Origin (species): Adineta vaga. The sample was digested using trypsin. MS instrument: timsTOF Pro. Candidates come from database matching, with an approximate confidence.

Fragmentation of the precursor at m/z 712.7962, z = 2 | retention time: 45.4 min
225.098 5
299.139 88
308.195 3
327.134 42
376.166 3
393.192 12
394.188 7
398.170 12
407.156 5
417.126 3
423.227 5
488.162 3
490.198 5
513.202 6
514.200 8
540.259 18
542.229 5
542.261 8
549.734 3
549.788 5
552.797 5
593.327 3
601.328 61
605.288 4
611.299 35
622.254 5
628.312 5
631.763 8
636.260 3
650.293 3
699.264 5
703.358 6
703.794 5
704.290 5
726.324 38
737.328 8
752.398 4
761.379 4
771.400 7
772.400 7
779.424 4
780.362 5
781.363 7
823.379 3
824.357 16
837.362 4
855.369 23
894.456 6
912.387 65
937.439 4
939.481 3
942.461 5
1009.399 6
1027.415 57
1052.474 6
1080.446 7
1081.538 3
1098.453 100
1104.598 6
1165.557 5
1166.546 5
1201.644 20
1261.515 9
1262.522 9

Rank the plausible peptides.
YYADGEDAFSMR
Confidence: almost certain, 99%
Could also be: nothing close

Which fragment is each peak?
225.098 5 ?
299.139 88 a2
308.195 3 ?
327.134 42 b2
376.166 3 y3-NH3
393.192 12 y3
394.188 7 ?
398.170 12 b3
407.156 5 YADG internal
417.126 3 DGED internal
423.227 5 ?
488.162 3 ?
490.198 5 ?
513.202 6 b4
514.200 8 ?
540.259 18 y4
542.229 5 ?
542.261 8 ?
549.734 3 y10 2+
549.788 5 ?
552.797 5 ?
593.327 3 ?
601.328 61 ?
605.288 4 ?
611.299 35 y5
622.254 5 y11-H2O 2+
628.312 5 ?
631.763 8 ?
636.260 3 ?
650.293 3 ?
699.264 5 b6
703.358 6 ?
703.794 5 p-H2O 2+
704.290 5 p-H2O 2+ isotope
726.324 38 y6
737.328 8 ?
752.398 4 ?
761.379 4 ?
771.400 7 ?
772.400 7 ?
779.424 4 ?
780.362 5 ?
781.363 7 ?
823.379 3 ?
824.357 16 ?
837.362 4 y7-H2O
855.369 23 y7
894.456 6 ?
912.387 65 y8
937.439 4 ?
939.481 3 ?
942.461 5 ?
1009.399 6 y9-H2O
1027.415 57 y9
1052.474 6 ?
1080.446 7 y10-H2O
1081.538 3 ?
1098.453 100 y10
1104.598 6 ?
1165.557 5 ?
1166.546 5 ?
1201.644 20 ?
1261.515 9 y11
1262.522 9 y11 isotope

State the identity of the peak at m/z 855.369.
The signal at m/z 855.369 is annotated y7: the last 7 residues (EDAFSMR), charge 1+.

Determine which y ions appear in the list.
y3, y4, y5, y6, y7, y8, y9, y10 and y11.

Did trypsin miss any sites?
None.